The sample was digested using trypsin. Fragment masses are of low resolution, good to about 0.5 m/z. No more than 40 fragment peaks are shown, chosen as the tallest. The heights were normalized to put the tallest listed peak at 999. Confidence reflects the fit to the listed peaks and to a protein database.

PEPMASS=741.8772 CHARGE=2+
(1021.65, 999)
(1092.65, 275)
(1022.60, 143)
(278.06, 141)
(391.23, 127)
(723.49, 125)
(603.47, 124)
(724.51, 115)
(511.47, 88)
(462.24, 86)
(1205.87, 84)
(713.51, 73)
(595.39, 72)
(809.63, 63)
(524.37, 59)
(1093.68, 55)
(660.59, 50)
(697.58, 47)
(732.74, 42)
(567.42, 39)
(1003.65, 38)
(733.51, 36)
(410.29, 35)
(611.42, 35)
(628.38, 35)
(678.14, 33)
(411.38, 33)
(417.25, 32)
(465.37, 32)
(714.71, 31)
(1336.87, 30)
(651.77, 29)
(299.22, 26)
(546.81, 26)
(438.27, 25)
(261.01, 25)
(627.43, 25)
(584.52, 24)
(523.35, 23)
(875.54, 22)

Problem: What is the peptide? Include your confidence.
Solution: YNLAPDELEKYK
Estimated probability: 99%

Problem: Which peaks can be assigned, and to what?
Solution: 1021.65 y8 | 1092.65 y9 | 1022.60 y8 M+1 | 278.06 b2 | 391.23 b3 | 603.47 y10++ | 511.47 y8++ | 462.24 b4 | 1205.87 y10 | 809.63 y6 | 1093.68 y9 M+1 | 567.42 y4 | 1003.65 y8-H2O | 1336.87 b11 | 546.81 y9++ | 438.27 y3 | 261.01 b2-NH3